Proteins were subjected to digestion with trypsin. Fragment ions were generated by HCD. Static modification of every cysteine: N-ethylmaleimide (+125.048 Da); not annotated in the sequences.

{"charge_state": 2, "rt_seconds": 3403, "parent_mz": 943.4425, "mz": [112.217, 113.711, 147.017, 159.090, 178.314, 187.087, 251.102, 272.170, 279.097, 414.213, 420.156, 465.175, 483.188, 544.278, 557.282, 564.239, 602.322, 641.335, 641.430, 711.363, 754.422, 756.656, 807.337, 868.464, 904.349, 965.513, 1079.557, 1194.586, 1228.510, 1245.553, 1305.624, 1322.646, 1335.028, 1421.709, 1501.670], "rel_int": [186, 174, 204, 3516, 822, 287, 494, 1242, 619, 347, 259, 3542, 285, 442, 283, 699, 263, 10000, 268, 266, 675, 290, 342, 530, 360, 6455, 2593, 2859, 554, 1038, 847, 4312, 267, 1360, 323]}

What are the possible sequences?
1. DYWVQDNPNLPGSQPR (prob. 0.99)

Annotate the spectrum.
159.090 -> imm(W), 251.102 -> a2, 272.170 -> y2, 279.097 -> b2, 414.213 -> int. WVQ, 465.175 -> b3, 544.278 -> y5, 564.239 -> b4, 641.335 -> y6, 711.363 -> y13^2+, 754.422 -> y7, 807.337 -> b6, 868.464 -> y8, 904.349 -> b7-NH3, 965.513 -> y9, 1079.557 -> y10, 1194.586 -> y11, 1228.510 -> b10-NH3, 1245.553 -> b10, 1305.624 -> y12-NH3, 1322.646 -> y12, 1421.709 -> y13

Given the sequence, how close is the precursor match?
A theoretical m/z of 943.4450 puts the error at -2.7 ppm.